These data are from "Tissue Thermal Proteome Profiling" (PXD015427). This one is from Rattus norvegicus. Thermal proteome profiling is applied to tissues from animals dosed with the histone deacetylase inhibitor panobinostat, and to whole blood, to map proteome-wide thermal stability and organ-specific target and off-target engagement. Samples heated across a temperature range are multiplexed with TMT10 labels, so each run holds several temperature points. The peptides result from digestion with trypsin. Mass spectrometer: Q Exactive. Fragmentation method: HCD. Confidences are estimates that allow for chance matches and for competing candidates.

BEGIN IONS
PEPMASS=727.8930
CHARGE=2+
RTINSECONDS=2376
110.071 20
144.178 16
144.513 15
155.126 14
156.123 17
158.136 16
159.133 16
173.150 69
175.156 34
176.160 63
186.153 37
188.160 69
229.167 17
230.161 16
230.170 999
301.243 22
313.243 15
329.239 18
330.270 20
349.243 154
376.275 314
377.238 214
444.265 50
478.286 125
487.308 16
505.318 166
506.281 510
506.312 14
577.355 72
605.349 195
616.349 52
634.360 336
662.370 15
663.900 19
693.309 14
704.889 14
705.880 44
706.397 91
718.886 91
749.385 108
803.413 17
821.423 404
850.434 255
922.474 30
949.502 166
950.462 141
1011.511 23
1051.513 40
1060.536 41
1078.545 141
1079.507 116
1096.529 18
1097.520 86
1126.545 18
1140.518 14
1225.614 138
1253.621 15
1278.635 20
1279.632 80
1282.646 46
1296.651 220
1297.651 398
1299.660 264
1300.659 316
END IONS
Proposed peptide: [TMT6plex]-FEVTDEEK[TMT6plex], probability 99%
Chemical formula: C59[13C]8H105N11[15N]2O22
Mass error: +0.6 ppm
Observed mass: 1453.771 Da
Order not shown by the fragments: none
Fragment assignments: tag ion (230.170) | b(2) (506.281) | b(5) (821.423) | y(3) (634.360) | y(1) (376.275) | y(5) (850.434) | b(1) (377.238) | b(3) (605.349) | y(2) (505.318) | y(6) (949.502) | a(1) (349.243) | b(6) (950.462) | y(7) (1078.545) | a(2) (478.286) | b(7) (1079.507) | y(4) (749.385) | b(4) (706.397) | prec-H2O++ (718.886) | a(3) (577.355) | y(3)-H2O (616.349) | y(7)-H2O (1060.536) | a(7) (1051.513) | a(6) (922.474) | b(5)-H2O (803.413) | y(2)-H2O (487.308)